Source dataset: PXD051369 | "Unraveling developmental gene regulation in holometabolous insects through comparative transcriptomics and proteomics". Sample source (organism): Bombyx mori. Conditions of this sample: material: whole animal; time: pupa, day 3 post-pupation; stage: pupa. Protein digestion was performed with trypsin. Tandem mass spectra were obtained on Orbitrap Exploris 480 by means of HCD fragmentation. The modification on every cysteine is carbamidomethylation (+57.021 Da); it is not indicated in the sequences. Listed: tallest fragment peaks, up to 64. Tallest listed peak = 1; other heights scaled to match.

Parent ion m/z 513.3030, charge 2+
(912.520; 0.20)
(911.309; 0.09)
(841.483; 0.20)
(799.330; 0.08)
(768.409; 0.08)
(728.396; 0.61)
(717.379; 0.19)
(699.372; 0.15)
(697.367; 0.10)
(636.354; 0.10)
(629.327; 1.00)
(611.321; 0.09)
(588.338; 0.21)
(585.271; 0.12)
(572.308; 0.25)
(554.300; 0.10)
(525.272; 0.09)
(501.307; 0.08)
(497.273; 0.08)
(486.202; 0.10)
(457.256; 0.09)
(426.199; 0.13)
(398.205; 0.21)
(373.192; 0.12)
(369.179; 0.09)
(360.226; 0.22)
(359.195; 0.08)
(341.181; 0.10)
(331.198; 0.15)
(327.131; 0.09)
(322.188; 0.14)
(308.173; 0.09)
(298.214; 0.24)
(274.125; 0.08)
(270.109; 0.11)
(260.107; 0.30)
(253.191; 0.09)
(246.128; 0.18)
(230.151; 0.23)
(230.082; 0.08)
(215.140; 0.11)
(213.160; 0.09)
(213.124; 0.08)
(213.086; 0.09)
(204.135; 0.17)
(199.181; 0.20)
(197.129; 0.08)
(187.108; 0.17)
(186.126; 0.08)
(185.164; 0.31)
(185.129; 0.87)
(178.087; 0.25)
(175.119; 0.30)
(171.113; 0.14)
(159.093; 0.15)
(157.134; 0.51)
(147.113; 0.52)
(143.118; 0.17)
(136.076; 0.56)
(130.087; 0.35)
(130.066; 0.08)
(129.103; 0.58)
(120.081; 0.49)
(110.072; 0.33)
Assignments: y1 at 147.113, y2 at 204.135, y4 at 360.226, y6 at 572.308, y7 at 629.327, y8 at 728.396, y9 at 841.483, y10 at 912.520, b2 at 185.129, b3 at 298.214, y1-H2O at 129.103, y1-NH3 at 130.087, y2-H2O at 186.126, y2-NH3 at 187.108, a2 at 157.134, internal GPN(deam) at 270.109, internal GPN(deam)G at 327.131, internal VGPN(deam) at 369.179, internal PN(deam)GVG at 426.199
Suggested sequence: IAIVGPN(deam)GVGK (prob. 0.98)
Modified residues: deamidation on N7 | Chemical formula: C46H80N12O14 | Calculated monoisotopic mass: 1024.5917 Da | Error: -0.2 ppm | Intensity explained: 48% | From protein: ATP-binding cassette sub-family F member 1 (101746856, A0A8R2ANH0) | Protein positions: 708-718 | Residues the ladder does not order: P6-N7, G8-V9